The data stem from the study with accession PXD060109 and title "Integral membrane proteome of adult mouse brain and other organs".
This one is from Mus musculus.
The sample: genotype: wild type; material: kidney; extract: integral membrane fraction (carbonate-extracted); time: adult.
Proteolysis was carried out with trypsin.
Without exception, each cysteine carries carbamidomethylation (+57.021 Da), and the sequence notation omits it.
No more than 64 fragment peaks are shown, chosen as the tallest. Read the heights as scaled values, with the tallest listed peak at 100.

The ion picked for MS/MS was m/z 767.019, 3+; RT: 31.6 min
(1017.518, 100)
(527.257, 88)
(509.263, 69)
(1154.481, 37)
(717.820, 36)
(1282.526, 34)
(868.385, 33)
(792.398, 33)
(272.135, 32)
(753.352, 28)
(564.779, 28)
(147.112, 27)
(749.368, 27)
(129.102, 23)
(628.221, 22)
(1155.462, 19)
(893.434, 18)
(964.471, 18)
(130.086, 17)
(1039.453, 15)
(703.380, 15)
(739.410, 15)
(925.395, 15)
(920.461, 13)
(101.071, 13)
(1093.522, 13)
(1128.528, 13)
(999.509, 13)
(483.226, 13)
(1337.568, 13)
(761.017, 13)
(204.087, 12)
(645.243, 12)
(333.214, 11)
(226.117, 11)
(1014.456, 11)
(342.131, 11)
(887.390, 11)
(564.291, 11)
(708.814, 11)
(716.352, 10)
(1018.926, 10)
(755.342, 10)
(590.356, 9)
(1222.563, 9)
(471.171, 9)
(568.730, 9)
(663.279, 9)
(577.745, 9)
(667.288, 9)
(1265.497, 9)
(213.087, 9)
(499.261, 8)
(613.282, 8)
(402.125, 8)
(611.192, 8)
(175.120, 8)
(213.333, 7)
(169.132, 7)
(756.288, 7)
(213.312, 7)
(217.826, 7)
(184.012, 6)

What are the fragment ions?
1017.518 is y9, 527.257 is b5, 509.263 is y9++, 1154.481 is b11, 1282.526 is b12, 868.385 is b8, 792.398 is y7, 272.135 is b2, 753.352 is b7, 564.779 is y10-NH3++, 147.112 is y1, 129.102 is y1-H2O, 628.221 is int. PEN[Deamidated]GND, 130.086 is y1-NH3, 1039.453 is b10, 925.395 is b9, 920.461 is y8, 101.071 is immonium Q, 999.509 is y9-H2O, 761.017 is precursor-H2O+++, 333.214 is y3, 226.117 is int. QP, 1014.456 is y19++, 342.131 is int. PEN[Deamidated], 564.291 is y10-H2O++, 716.352 is y13++, 1018.926 is b19-NH3++, 590.356 is y5, 568.730 is b11-H2O++, 577.745 is b11++, 1265.497 is b12-NH3, 213.087 is int. DP, 499.261 is a5, 402.125 is int. N[Deamidated]GND

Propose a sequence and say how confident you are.
RDPGTPEN[Deamidated]GNDQPQSDKESVK
How sure: firm, 98%